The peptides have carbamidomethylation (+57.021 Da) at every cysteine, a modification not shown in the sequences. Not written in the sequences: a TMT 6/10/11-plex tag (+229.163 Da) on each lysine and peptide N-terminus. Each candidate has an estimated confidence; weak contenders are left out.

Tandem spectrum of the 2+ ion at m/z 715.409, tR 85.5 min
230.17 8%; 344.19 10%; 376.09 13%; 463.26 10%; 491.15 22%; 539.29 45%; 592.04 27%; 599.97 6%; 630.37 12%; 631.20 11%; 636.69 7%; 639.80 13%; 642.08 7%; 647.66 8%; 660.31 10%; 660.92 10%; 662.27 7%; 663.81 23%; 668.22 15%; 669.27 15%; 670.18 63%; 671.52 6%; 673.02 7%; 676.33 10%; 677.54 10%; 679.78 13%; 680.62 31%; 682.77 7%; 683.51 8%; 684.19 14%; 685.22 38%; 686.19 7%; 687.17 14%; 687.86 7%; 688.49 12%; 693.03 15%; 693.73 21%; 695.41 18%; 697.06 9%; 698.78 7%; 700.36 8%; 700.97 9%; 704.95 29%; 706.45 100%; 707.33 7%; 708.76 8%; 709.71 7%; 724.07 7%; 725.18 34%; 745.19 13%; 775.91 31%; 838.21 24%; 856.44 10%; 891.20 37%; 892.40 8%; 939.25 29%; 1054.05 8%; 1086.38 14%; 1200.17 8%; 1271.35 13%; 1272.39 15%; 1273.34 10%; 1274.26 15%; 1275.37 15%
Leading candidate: NFTLGEYK
Confidence: 0.99
Also possible: none
Modifications: only the fixed ones | Theoretical neutral mass: 1428.8019 Da | Explained intensity: 38% | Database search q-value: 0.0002 | Species: Mus musculus
Annotation: 344.19 [b1], 376.09 [y1], 491.15 [b2], 539.29 [y2], 592.04 [b3], 668.22 [y3], 687.17 [b4-18], 706.45 [precursor-18^2], 725.18 [y4], 745.19 [b5-17], 838.21 [y5], 891.20 [b6], 939.25 [y6], 1086.38 [y7]

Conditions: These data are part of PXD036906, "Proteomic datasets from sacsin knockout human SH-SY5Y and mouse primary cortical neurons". Species: Mus musculus. Enzyme used for proteolysis: trypsin. Fragmentation by CID. MS2 resolution: low (0.5 m/z tolerance).